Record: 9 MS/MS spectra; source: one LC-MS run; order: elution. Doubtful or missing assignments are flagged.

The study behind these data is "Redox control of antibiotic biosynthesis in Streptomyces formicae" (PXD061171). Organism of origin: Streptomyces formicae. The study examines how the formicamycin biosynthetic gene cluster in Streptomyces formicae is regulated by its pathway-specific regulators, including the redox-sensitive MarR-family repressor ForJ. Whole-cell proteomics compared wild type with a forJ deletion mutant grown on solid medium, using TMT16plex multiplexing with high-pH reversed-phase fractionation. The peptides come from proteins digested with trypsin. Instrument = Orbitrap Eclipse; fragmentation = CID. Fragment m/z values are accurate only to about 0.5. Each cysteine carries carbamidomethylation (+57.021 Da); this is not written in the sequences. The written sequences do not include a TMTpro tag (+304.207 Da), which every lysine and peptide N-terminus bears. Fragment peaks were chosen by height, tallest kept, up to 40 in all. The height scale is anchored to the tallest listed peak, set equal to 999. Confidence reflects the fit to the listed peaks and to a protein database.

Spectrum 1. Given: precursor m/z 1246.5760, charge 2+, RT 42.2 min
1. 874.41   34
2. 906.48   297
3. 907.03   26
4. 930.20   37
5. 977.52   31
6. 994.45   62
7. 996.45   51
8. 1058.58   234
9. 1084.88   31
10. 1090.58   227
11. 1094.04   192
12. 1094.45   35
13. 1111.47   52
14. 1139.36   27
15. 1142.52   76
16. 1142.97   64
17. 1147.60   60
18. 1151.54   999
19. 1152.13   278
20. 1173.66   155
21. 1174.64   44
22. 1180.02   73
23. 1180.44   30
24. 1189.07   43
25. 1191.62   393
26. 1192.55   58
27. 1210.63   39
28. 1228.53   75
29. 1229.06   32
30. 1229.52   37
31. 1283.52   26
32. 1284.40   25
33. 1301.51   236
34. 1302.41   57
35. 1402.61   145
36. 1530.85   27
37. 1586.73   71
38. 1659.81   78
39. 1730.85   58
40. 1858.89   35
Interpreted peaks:
1301.51 y12
1402.61 y13 +T
1586.73 y15 +AL
906.48 b6
977.52 b7 +A
1090.58 b8 +L
1191.62 b9 +T
1530.85 b12 +PNQ
1659.81 b13 +E
1730.85 b14 +A
1858.89 b15 +Q
994.45 b16²⁺ +E
1058.58 b17²⁺ +Q
1094.04 b18²⁺ +A
1151.54 b19²⁺ +N[Deamidated]
1180.02 b20²⁺ +G
1283.52 y12-H2O
1173.66 b9-H2O
1192.55 b9 isotope
1302.41 y12 isotope
First choice: RGESGDALTPNQEAQEQAN[Deamidated]GD
Match probability: 0.98
Calculated monoisotopic mass: 2491.1384 Da | Stretches of unproven order: R1-D6, P10-Q12

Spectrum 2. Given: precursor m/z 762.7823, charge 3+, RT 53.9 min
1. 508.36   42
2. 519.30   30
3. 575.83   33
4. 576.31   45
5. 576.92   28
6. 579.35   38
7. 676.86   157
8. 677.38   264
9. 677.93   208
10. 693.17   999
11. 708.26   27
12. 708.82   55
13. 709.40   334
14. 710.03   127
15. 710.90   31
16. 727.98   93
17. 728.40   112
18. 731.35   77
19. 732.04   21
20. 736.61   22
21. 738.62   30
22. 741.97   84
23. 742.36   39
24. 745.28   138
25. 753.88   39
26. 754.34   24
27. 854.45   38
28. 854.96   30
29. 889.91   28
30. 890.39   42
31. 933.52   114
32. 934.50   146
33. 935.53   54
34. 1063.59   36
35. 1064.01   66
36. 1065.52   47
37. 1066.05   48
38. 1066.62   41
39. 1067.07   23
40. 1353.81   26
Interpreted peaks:
508.36 y2 +GK
579.35 y3 +A
708.26 y4 +E
933.52 y6 +PQ
519.30 b4²⁺
677.38 b7²⁺ +ISD
709.40 a1
First choice: KNSVISDPQEAGK via the M+1 peak
Match probability: 0.98
Calculated monoisotopic mass: 2284.3208 Da | Stretches of unproven order: K1-V4, I5-D7, P8-Q9, G12-K13

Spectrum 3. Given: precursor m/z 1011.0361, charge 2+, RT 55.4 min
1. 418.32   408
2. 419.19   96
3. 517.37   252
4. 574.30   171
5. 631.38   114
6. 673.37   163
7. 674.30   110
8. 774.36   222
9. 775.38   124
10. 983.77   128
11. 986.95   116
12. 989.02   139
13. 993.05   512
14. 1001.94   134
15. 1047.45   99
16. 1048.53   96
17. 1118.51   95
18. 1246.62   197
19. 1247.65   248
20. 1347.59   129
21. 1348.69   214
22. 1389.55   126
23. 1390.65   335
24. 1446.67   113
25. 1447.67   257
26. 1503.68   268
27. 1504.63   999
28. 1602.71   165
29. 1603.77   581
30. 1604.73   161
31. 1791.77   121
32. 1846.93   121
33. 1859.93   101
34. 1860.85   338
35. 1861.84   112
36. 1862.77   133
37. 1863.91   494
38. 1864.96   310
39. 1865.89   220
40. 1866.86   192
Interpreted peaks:
673.37 y7
774.36 y8 +T
1047.45 y11 +SGE
1118.51 y12 +A
1389.55 y15 +PSS
1446.67 y16 +G
1503.68 y17 +G
1602.71 y18 +V
517.37 b2 +LV
574.30 b3 +G
631.38 b4 +G
1246.62 b11
1347.59 b12 +T
418.32 b1 or y4
775.38 y8 isotope
First choice: LVGGPSSASGETPSASGVR via the M+1 peak
Match probability: 0.99
Calculated monoisotopic mass: 2019.0557 Da | Stretches of unproven order: P5-S7, S9-E11, P13-R19

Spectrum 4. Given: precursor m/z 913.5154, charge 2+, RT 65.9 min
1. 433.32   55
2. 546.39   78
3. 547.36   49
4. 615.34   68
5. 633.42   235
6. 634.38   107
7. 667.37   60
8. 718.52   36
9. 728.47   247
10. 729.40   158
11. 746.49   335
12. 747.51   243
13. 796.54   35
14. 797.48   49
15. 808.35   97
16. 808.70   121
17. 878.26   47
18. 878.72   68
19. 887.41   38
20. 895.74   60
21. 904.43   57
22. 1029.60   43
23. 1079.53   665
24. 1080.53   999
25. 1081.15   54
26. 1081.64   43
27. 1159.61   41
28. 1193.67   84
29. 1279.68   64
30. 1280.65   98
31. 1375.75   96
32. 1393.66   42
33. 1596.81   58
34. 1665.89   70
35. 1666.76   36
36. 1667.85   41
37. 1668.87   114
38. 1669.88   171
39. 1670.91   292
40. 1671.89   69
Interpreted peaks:
667.37 y3 +SEK
796.54 y4 +E
1079.53 y7 +PGE
1279.68 y9 +SI
546.39 b3 +GAL
633.42 b4 +S
746.49 b5 +I
1029.60 b8 +PGE
1375.75 y10-NH3
615.34 b4-H2O
728.47 b5-H2O
718.52 a5
634.38 b4 isotope
First choice: GALSIPGEESEK via the M+1 peak
Match probability: 0.99
Calculated monoisotopic mass: 1824.0126 Da | Stretches of unproven order: G1-L3, P6-E8, S10-K12

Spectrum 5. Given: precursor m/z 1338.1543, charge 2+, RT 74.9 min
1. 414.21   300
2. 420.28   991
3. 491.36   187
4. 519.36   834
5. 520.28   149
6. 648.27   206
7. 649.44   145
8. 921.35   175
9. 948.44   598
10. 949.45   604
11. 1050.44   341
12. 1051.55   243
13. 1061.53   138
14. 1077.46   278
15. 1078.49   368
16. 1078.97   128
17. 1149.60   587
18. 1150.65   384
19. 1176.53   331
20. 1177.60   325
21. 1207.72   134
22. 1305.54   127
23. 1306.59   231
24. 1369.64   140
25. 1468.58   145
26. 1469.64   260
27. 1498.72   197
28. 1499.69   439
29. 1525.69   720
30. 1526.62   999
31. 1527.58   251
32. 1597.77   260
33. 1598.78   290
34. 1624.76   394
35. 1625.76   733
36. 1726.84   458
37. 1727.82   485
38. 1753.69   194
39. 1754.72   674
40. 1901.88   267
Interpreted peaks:
414.21 y4
648.27 y6 +AY
948.44 y9 +GNE
1077.46 y10 +E
1176.53 y11 +V
1305.54 y12 +E
1468.58 y13 +Y
1525.69 y14 +G
1624.76 y15 +V
1753.69 y16 +E
1078.49 y20²⁺
420.28 b1 +D
519.36 b2 +V
921.35 b6
1050.44 b7 +E
1149.60 b8 +V
1369.64 b10 +GY
1498.72 b11 +E
1597.77 b12 +V
1726.84 b13 +E
491.36 a2
520.28 b2 isotope
1051.55 b7 isotope
1150.65 b8 isotope
1598.78 b12 isotope
1727.82 b13 isotope
First choice: DVPGTFEVGYEVEGNEAYPAAR via the M+1 peak
Match probability: 0.98
Calculated monoisotopic mass: 2673.2883 Da | Stretches of unproven order: P3-F6, G14-E16, A17-Y18, P19-R22

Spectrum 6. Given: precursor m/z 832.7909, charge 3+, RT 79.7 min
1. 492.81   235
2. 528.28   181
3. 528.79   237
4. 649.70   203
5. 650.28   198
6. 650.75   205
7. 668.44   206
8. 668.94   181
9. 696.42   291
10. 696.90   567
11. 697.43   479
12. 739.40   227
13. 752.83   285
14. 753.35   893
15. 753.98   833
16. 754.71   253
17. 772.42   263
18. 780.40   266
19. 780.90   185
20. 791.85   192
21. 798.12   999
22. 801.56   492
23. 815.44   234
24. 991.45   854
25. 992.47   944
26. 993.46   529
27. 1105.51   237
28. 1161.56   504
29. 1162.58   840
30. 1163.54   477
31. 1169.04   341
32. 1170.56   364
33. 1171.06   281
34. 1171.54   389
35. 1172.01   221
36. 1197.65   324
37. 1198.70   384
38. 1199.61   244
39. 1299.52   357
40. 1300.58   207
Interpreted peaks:
991.45 y9
1161.56 y11 +GL
649.70 y12²⁺ +H
772.42 b5
492.81 b7²⁺ +LV
528.28 b8²⁺ +A
1197.65 b10 +AA
696.90 b12²⁺ +HG
753.35 b13²⁺ +L
801.56 b14²⁺ +P
First choice: VEAPALVAAAHGLPEGAEVYAR via the M+1 peak
Match probability: 0.75
Other possibilities: something unlisted (0.25)

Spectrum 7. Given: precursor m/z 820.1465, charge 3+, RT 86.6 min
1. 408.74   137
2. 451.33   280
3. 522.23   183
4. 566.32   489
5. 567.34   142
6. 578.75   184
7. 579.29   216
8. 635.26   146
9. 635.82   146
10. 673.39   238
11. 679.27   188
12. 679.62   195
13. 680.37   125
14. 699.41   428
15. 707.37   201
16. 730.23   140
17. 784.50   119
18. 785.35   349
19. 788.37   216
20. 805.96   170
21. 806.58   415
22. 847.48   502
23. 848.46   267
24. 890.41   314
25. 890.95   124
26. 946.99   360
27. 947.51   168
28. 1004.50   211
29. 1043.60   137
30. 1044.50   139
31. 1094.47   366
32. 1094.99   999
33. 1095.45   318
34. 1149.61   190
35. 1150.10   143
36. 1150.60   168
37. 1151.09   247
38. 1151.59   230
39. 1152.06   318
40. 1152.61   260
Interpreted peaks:
451.33 y1 +K
566.32 y2 +D
408.74 y4²⁺ +HI
805.96 y12²⁺
847.48 b6
1043.60 b8 +PV
578.75 b9²⁺ +L
635.26 b10²⁺ +L
890.41 b15²⁺
946.99 b16²⁺ +I
1004.50 b17²⁺ +D
567.34 y2 isotope
848.46 b6 isotope
First choice: AVSVADPVLLEATAHIDK via the M+1 peak
Match probability: 0.85
Other possibilities: something unlisted (0.15)
Calculated monoisotopic mass: 2456.4136 Da | Stretches of unproven order: A1-D6, P7-V8, E11-A14

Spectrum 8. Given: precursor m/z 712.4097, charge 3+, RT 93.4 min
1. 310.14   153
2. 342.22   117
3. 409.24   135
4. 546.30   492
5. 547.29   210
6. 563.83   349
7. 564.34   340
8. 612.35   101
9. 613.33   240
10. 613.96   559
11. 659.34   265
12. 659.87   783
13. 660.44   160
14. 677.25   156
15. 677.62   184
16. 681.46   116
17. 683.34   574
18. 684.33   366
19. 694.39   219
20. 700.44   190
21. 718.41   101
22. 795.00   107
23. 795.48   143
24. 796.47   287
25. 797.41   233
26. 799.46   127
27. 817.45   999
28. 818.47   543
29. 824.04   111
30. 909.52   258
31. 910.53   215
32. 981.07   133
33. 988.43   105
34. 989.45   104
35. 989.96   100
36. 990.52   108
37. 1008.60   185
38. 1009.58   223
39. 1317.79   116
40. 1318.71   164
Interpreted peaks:
546.30 y5
683.34 y6 +H
342.22 y6²⁺
796.47 y7 +L
909.52 y8 +L
1008.60 y9 +V
1317.79 y12 +PLV
659.87 y12²⁺
718.41 b5
817.45 b6 +V
409.24 b6²⁺
563.83 b9²⁺ +PLV
795.00 b13²⁺
799.46 b6-H2O
1009.58 b8-H2O
613.33 b4-H2O or b10²⁺
547.29 y5 isotope
818.47 b6 isotope
First choice: GPDGSVPLVVLLHGGAWR via the M+1 peak
Match probability: 0.90
Calculated monoisotopic mass: 2133.2019 Da | Stretches of unproven order: G1-S5, P7-V9, G14-R18

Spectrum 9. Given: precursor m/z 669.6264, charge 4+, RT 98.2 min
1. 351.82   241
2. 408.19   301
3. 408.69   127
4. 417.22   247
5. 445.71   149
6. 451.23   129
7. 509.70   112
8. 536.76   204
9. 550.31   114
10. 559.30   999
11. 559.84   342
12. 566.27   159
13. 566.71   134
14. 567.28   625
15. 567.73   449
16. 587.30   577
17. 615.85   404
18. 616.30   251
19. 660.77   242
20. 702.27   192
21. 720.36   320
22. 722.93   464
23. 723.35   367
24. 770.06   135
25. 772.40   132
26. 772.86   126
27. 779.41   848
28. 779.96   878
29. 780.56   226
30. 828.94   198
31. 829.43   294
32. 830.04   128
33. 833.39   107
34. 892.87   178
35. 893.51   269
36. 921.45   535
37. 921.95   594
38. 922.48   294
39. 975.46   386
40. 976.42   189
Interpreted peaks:
779.41 y7
975.46 y9 +PV
566.27 y10²⁺ +R
615.85 y11²⁺ +V
829.43 y15²⁺
892.87 y16²⁺ +Q
921.95 y17²⁺ +G
720.36 b4
833.39 b5 +L
772.40 b12²⁺
702.27 b4-H2O
722.93 y13²⁺ or b11²⁺
976.42 y9 isotope
First choice: AEQSLGQVLDVVRPVADTFVAR via the M+1 peak
Match probability: 0.90
Calculated monoisotopic mass: 2673.4775 Da | Stretches of unproven order: A1-S4, V8-V11, P14-V15, A16-R22